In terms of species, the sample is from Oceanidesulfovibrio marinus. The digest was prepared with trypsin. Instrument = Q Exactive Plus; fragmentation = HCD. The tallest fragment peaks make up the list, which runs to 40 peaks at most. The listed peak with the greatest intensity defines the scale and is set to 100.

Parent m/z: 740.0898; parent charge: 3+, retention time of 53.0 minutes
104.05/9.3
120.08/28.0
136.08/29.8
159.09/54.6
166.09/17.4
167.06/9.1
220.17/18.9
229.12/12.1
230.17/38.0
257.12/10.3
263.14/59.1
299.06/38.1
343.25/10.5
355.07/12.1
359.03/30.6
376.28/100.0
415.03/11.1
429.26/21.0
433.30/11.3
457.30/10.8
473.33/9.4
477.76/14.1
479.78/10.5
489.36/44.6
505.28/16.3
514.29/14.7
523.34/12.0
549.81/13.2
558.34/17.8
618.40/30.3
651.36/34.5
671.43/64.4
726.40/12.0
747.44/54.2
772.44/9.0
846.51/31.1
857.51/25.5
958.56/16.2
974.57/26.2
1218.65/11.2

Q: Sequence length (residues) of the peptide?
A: 17 amino acid residues.

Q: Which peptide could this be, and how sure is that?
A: [TMT6plex]-GAVTLWTSAQGAVEELK[TMT6plex] (near certain)

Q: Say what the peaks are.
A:
- 376.28: y1
- 671.43: b5
- 159.09: Imm-W
- 747.44: y4
- 489.36: y2
- 230.17: whole tag
- 846.51: y5
- 618.40: y3
- 974.57: y7
- 857.51: b6
- 558.34: b4
- 958.56: b7
- 229.12: int. VE
- 457.30: b3
- 257.12: int. AQG

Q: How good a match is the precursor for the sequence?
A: Expected m/z 740.0876; deviation +2.9 ppm.

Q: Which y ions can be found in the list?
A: y1, y2, y3, y4, y5 and y7.

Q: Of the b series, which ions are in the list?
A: b3, b4, b5, b6 and b7.

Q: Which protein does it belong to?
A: YtxH domain-containing protein (DQK91_01185, A0A6P1ZMK9), residues 87 to 103.